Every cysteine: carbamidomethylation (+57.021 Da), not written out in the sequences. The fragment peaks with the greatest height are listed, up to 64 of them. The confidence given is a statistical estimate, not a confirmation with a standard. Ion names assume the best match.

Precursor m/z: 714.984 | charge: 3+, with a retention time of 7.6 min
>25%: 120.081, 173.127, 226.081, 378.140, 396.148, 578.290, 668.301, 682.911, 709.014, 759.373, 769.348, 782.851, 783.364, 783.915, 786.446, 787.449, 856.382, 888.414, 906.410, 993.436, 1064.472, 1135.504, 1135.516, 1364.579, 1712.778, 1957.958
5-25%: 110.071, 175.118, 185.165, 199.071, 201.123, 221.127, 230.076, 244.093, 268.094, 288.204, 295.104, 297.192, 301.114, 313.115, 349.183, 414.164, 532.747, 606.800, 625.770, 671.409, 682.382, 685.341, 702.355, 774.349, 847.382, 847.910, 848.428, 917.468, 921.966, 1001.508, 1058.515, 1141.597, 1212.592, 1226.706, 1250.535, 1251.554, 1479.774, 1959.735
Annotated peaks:
175.118 → y1
349.183 → y3
668.301 → y6
769.348 → y7
906.410 → y8
993.436 → y9
1064.472 → y10
532.747 → y10 2+
1135.516 → y11
1250.535 → y12
625.770 → y12 2+
1364.579 → y13
782.851 → y15 2+
856.382 → y16 2+
244.093 → b2
888.414 → y8-H2O
774.349 → y15-NH3 2+
847.382 → y16-H2O 2+
226.081 → b2-H2O
313.115 → b3-H2O
414.164 → b4-H2O
173.127 → int. SI-CO
201.123 → int. SI
230.076 → int. ND
301.114 → int. NDA
110.071 → immonium H
120.081 → immonium F
Call: ENSTFSINDAASHTSTMSSR (99%)
Molecular formula: C85H135N27O36S | Monoisotopic mass: 2141.9284 Da | Cleavages seen: 13 of 19 | Neutral mass: 2141.930 Da

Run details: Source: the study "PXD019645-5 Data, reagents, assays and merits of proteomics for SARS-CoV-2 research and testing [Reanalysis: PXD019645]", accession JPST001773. Protein cleavage by trypsin. Acquisition was done on Orbitrap Fusion Lumos.